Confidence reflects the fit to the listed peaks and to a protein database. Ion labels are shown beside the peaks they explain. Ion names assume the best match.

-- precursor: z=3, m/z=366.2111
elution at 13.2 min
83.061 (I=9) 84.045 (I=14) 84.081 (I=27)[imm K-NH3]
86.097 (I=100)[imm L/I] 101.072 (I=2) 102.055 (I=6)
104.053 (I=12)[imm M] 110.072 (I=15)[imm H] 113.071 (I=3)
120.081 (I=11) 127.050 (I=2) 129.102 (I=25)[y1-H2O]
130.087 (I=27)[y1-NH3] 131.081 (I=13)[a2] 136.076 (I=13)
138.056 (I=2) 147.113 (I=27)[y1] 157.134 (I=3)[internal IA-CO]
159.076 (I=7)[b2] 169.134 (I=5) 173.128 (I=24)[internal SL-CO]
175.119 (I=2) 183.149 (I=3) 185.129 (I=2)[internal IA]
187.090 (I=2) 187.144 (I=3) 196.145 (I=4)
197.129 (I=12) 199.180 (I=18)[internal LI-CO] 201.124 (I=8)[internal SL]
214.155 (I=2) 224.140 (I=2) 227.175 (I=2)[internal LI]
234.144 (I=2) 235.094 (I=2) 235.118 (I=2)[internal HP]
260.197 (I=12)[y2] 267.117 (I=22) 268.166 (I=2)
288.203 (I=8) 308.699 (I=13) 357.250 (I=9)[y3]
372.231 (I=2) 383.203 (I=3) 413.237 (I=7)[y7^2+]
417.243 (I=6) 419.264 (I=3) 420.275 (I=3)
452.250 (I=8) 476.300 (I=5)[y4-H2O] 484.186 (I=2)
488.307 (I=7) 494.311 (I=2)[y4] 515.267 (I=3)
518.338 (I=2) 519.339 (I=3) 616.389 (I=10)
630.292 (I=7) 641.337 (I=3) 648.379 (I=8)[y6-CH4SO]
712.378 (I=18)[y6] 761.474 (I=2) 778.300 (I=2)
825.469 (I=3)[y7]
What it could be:
1) ASLIAM[Oxidation]HPIK, 99%
Calculated mass: 1095.6111 Da
Error: +0.4 ppm
Intensity explained: 64%
Bond coverage: 7 of 9
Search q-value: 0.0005
Neutral mass: 1095.611 Da

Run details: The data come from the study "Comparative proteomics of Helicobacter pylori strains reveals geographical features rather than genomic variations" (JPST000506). Sample details: organism: Helicobacter pylori. Protease used: trypsin.